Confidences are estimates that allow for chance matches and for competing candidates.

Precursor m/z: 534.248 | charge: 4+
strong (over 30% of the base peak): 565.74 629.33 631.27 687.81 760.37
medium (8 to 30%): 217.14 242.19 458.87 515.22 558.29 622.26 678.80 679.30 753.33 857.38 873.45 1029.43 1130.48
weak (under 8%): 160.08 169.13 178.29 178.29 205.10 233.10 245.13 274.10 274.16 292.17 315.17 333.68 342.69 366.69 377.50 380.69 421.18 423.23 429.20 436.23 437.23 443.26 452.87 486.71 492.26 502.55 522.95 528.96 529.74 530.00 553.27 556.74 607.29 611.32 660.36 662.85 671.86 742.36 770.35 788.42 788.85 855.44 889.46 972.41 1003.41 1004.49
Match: KQSVDAMLMTGDSYDC[Carbamidomethyl]GKK
Certainty: secure, 99%
Elemental formula: C87H144N24O32S3
Intensity explained: 89%
Backbone bonds with an ion: 12 of 18
Source protein: UTP--glucose-1-phosphate uridylyltransferase (galF, P0AAB7)
Protein positions: 248-266
Protein's organism: Escherichia coli
Order not fixed by the main ion series: K1-V4, C16-K19
Labelled peaks: 492.26: y4; 607.29: y5; 770.35: y6; 857.38: y7; 429.20: y7++; 972.41: y8; 486.71: y8++; 1029.43: y9; 515.22: y9++; 1130.48: y10; 565.74: y10++; 377.50: y10+++; 631.27: y11++; 421.18: y11+++; 687.81: y12++; 458.87: y12+++; 753.33: y13++; 502.55: y13+++; 788.85: y14++; 443.26: b4; 558.29: b5; 629.33: b6; 315.17: b6++; 760.37: b7; 380.69: b7++; 873.45: b8; 437.23: b8++; 1004.49: b9; 553.27: b10++; 556.74: y10-H2O++; 622.26: y11-H2O++; 678.80: y12-H2O++; 611.32: b6-H2O; 742.36: b7-H2O; 855.44: b8-H2O; 529.74: precursor-H2O++++; 530.00: precursor-NH3++++; 205.10: int MT-CO; 217.14: int ML-CO; 233.10: int MT; 245.13: int ML; 274.10: int TGD; 679.30: y12-H2O++ M+1

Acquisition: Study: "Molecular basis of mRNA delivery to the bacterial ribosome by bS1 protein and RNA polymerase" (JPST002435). organism=Escherichia coli. Sample details: fraction: peptide SEC fraction 9. Digested with trypsin. Fragmentation by HCD; spectra measured on Orbitrap Fusion Lumos.